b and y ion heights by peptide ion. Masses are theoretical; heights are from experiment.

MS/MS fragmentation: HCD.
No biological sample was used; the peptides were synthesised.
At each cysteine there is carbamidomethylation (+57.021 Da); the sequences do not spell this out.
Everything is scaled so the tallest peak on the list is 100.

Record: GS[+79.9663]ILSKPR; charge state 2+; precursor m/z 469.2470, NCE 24
175.119=2% "y1+";272.172=21% "y2+"
300.695=16% "y5++";338.111=1% "b3+"
357.237=13% "y6++";400.267=18% "y3+"
440.736=2% "y7++";487.299=100% "y4+"
600.383=83% "y5+"

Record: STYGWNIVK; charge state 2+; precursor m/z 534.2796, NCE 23
147.113=13% "y1+";189.087=41% "b2+"
246.181=7% "y2+";352.150=2% "b3+"
359.265=2% "y3+";409.172=4% "b4+"
440.240=49% "y7++";473.308=8% "y4+"
490.764=7% "y8++";595.251=1% "b5+"
659.388=13% "y5+";716.409=64% "y6+"
822.378=3% "b7+";879.472=100% "y7+"
921.446=2% "b8+";980.520=1% "y8+"

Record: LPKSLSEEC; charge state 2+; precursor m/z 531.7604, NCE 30
179.048=100% "y1+";211.144=7% "b2+"
308.091=13% "y2+";339.239=5% "b3+"
378.219=2% "b7++";426.271=6% "b4+"
426.692=4% "y7++";437.134=2% "y3+"
442.740=4% "b8++";475.218=47% "y8++"
524.166=4% "y4+";539.355=8% "b5+"
626.387=5% "b6+";724.282=2% "y6+"
755.430=21% "b7+";852.377=13% "y7+"
884.472=38% "b8+";949.430=28% "y8+"

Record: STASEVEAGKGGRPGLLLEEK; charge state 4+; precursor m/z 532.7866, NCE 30
147.113=6% "y1+";189.087=26% "b2+"
260.124=2% "b3+";276.155=13% "y2+"
405.198=1% "y3+";475.612=6% "y14+++"
518.282=3% "y4+";518.626=3% "y15+++"
551.649=15% "y16+++";584.838=9% "y11++"
594.663=15% "y17+++";623.674=64% "y18+++"
631.366=1% "y5+";647.353=100% "y19+++"
648.885=3% "y12++";677.396=14% "y13++"
681.036=4% "y20+++";712.915=18% "y14++"
777.436=29% "y15++";826.970=13% "y16++"
891.491=6% "y17++";935.007=4% "y18++"

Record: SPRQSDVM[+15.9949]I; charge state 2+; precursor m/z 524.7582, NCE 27
132.102=10% "y1+";279.137=42% "y2+"
336.159=9% "b6++";341.193=3% "b3+"
378.206=4% "y3+";385.693=25% "b7++"
459.211=40% "b8++";469.252=3% "b4+"
481.242=2% "y8++";556.284=4% "b5+"
671.311=55% "b6+";770.379=100% "b7+"
864.424=1% "y7+";917.415=30% "b8+"

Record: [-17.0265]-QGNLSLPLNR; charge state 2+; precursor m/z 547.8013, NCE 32
169.061=3% "b2+";175.119=6% "y1+"
283.104=62% "b3+";289.162=3% "y2+"
396.188=12% "b4+";402.246=3% "y3+"
483.220=8% "b5+";499.299=100% "y4+"
612.383=28% "y5+";699.415=42% "y6+"
812.499=2% "y7+"